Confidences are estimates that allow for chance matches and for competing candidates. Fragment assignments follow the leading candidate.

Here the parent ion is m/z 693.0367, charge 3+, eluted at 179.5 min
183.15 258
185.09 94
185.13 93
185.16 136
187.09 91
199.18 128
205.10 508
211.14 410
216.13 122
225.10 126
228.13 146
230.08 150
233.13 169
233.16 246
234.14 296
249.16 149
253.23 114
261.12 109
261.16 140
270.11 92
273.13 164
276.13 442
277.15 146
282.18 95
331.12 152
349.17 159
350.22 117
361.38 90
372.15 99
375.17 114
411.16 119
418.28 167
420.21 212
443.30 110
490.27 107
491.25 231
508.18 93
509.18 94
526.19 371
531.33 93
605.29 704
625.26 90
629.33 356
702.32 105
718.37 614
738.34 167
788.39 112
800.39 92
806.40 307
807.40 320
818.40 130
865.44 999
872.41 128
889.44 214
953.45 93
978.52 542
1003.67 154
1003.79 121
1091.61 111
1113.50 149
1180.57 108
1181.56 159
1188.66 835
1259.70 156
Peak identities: y2 +SK at 234.14, y3 +D at 349.17, y4 +A at 420.21, y5 +A at 491.25, y7 +LN at 718.37, y8 +F at 865.44, y9 +I at 978.52, y10 +L at 1091.61, y11 +P at 1188.66, y12 +A at 1259.70, b2 +GF at 205.10, b3 +A at 276.13, b5 +LT at 490.27, b6 +D at 605.29, b8 +NV at 818.40, b9 +A at 889.44, y2-H2O at 216.13, b2-H2O at 187.09, b8-H2O at 800.39, b9-NH3 at 872.41, int. PL-CO at 183.15, int. AL at 185.13, int. PL at 211.14, int. LN at 228.13, int. DN at 230.08, int. IF-CO at 233.16, int. IF at 261.16, int. APL at 282.18, int. TDN at 331.12, int. NAAD at 372.15
Top candidate: GFALTDNVAPLIFLNAADSK
Confidence: 99%
Mods: none; Molecular formula: C95H149N23O29; Calculated monoisotopic mass: 2076.0892 Da; Intensity explained: 63%; Bonds covered: 14 of 19; Source protein: IrrE N-terminal-like domain-containing protein (CT2253, Q8KAB3); Protein positions: 192-211; Measured neutral mass: 2076.088 Da

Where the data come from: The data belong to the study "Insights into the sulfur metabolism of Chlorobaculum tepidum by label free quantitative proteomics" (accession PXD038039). The sample was taken from Chlorobaculum tepidum TLS. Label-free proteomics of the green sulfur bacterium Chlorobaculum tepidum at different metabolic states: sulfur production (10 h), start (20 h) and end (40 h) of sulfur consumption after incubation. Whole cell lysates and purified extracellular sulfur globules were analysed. Recorded for this sample: material: whole cell lysate; time: 40 hours post incubation. Digestion: trypsin. Fragmentation type: HCD.